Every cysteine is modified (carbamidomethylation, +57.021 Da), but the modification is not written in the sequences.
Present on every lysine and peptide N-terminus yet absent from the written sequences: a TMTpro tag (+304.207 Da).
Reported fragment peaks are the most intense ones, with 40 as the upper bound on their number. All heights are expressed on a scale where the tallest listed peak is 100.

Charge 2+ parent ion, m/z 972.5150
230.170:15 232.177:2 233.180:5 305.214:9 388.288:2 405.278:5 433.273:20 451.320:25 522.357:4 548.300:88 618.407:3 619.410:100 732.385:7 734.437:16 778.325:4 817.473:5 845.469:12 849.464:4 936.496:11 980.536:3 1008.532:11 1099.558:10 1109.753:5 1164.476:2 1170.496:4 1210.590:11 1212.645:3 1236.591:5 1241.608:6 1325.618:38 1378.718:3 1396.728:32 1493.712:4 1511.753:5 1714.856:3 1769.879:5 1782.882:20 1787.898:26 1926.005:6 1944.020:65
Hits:
1. QDPSLYSDDPAK (0.99)
Modified residues: only the fixed ones
Formula: C73[13C]14H136N16[15N]4O29
Calculated monoisotopic mass: 1943.0133 Da
Explained intensity: 81%
Bond coverage: 10 of 11
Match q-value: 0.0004
Source protein: Large ribosomal subunit protein bL28m (MRPL28, A0A9F2R2M6)
Species: Python bivittatus
Annotation:
- 305.214: intact tag
- 405.278: a1
- 433.273: b1
- 451.320: y1
- 522.357: y2
- 548.300: b2
- 619.410: y3
- 732.385: b4
- 734.437: y4
- 817.473: a5
- 845.469: b5
- 849.464: y5
- 936.496: y6
- 980.536: a6
- 1008.532: b6
- 1099.558: y7
- 1210.590: b8
- 1212.645: y8
- 1325.618: b9
- 1378.718: y10-H2O
- 1396.728: y10
- 1493.712: b11
- 1511.753: y11
- 1944.020: prec

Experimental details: Source species: Python bivittatus. Conditions of this sample: material: heart ventricle tissue; mixed: pooled feeding timepoints (TMT multiplex). The protease used was trypsin. Instrument for these spectra: Q Exactive HF-X. Processing: isotope clusters collapsed and converted to charge 1; other peaks left as measured.